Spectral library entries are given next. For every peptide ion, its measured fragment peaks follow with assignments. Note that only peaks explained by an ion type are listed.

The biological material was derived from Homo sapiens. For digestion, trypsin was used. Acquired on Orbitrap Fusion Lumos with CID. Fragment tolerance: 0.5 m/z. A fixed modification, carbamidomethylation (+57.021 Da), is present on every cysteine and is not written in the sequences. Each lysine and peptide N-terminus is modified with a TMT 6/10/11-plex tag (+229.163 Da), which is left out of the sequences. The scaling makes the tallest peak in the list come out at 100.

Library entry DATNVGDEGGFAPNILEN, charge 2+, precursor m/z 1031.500
631.37[9] b4
699.37[73] y6
730.39[22] b5
731.40[13] b5+i
770.36[100] y7
771.37[63] y7+i
902.46[16] b7
903.41[10] b7+i
974.40[11] y9
1088.46[6] b9
1145.63[6] b10
1292.60[94] b11
1332.58[13] y13
1346.54[14] b12-NH3
1363.59[87] b12
1432.60[18] a13
1687.77[10] b15
Reliability: 0.99

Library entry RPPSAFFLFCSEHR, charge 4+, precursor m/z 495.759
312.16[6] y2
344.70[8] y5(2+)
418.29[10] y6(2+)
441.19[5] y3
443.37[7] b6(2+)
516.90[39] b7(2+)
528.26[23] y4
529.25[3] y4+i
573.48[100] b8(2+)
647.03[46] b9(2+)
688.25[22] y5
689.29[4] y5+i
727.02[5] b10(2+)
835.20[11] y6 or b12(2+)
Reliability: 0.99